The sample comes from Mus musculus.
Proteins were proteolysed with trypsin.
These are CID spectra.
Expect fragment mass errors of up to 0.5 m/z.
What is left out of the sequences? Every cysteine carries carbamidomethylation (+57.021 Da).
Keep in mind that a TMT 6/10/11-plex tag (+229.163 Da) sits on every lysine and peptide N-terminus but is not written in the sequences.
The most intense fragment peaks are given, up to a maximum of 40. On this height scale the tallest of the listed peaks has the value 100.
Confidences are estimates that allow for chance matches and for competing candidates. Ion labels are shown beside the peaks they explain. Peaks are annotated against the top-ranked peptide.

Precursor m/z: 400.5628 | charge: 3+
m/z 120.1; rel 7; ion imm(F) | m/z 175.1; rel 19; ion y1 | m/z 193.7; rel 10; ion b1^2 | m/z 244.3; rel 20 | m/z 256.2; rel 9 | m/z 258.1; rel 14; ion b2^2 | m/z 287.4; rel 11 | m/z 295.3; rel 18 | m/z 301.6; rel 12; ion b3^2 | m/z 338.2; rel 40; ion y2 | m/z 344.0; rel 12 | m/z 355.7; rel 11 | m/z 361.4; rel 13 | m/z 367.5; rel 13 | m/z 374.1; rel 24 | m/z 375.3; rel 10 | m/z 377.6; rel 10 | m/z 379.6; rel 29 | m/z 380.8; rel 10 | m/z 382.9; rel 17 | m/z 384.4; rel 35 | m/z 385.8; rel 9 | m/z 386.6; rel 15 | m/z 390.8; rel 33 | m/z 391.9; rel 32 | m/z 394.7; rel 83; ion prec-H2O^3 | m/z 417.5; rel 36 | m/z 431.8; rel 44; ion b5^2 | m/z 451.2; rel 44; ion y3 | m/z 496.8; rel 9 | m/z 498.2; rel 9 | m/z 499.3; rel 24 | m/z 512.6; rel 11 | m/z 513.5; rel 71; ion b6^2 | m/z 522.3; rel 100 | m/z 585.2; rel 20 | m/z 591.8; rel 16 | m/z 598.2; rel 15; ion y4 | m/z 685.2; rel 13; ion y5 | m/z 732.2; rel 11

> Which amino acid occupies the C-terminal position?
Arginine, R.

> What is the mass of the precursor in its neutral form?
1198.667 Da; that is (m/z − 1.00728) times 3.

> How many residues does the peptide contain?
It has 7 residues.

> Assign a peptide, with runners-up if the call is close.
- RESFLYR 0.99

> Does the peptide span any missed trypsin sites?
1, namely after R1.

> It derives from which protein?
3',5'-cyclic-AMP phosphodiesterase 4C (Pde4c, Q3UEI1), residues 119 to 125; number of other genes with the same peptide: 3.

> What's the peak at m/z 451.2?
m/z 451.2 is labelled y3, which refers to the last 3 residues (LYR), charge 1+.